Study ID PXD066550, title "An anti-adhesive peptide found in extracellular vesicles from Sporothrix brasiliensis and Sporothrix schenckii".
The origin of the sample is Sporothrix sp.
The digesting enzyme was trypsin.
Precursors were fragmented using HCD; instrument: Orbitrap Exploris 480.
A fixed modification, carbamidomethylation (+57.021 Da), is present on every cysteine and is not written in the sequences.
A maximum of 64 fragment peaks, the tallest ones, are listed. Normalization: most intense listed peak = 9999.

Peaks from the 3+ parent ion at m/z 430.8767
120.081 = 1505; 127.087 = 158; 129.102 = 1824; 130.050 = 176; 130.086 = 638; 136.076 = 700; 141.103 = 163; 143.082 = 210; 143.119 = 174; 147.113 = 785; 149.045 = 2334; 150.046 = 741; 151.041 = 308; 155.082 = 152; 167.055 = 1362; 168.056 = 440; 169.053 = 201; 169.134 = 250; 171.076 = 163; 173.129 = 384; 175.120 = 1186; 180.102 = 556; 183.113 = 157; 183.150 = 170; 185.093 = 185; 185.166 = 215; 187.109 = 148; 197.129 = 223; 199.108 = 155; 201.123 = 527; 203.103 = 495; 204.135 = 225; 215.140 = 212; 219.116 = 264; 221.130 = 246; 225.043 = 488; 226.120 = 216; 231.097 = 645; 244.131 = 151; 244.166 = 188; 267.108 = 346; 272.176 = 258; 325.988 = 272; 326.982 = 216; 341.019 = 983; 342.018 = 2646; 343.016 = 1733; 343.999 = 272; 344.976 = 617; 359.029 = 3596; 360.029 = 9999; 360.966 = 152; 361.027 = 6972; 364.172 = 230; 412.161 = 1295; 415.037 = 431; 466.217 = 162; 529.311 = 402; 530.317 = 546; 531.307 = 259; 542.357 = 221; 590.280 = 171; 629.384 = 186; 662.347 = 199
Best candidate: LM[+15.9949]VGFHDEAQK
Estimated probability: 0.90
Modifications: oxidation on M2 | Elemental formula: C56H87N15O18S | Precursor error: +0.7 ppm
Fragment ions: 129.102 (y(1)-H2O), 120.081 (immonium F), 147.113 (y(1)), 130.086 (y(1)-NH3), 364.172 (y(6)(2+)), 197.129 (b(2)-CH4SO), 590.280 (y(5)), 466.217 (y(8)(2+))